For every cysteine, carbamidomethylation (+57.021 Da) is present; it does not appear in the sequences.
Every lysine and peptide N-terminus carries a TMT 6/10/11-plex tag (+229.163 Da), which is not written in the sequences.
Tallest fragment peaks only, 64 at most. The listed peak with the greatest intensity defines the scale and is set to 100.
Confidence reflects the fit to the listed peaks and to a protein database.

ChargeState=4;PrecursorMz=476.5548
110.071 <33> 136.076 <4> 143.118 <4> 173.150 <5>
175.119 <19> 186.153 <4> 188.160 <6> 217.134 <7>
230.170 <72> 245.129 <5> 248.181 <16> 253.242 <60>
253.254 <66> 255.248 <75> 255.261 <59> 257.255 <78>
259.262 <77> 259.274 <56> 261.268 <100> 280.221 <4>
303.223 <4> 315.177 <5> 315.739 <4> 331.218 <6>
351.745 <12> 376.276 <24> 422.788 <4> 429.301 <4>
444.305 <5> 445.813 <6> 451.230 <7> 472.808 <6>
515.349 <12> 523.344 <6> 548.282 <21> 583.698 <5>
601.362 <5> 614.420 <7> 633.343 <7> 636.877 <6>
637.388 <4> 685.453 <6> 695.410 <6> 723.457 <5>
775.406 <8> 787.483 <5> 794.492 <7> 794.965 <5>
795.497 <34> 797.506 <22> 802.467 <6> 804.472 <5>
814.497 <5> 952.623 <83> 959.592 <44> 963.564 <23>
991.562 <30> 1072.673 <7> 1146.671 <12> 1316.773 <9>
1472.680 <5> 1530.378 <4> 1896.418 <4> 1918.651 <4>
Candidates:
1) KAVSDLEAVRK (prob. 0.90)
Mods: only the fixed ones; Elemental formula: C76[13C]12H154N19[15N]3O23; Organism: Mytilus galloprovincialis; Precursor neutral mass: 1902.190 Da
Fragment ions: cleaved tag 230.170, y4(2+) 351.745, y1 376.276, b4(2+) 422.788, y6(2+) 472.808, y2-NH3 515.349, b7(2+) 601.362, y3-NH3 614.420, b8(2+) 636.877, y4-NH3 685.453, y5-NH3 814.497, b5 959.592, b6 1072.673, y8 1146.671, y10 1316.773

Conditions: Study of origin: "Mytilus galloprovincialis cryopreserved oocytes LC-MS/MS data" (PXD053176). The sample derives from Mytilus galloprovincialis. Sample conditions: material: oocytes; multiplexed conditions: seawater control, DMSO 1.5 M, ethylene glycol 1.5 M, each cryoprotectant with flash freezing or monitored slow freezing; fraction: 6. Enzymatic digestion was performed using trypsin. The data come from LTQ Orbitrap Elite.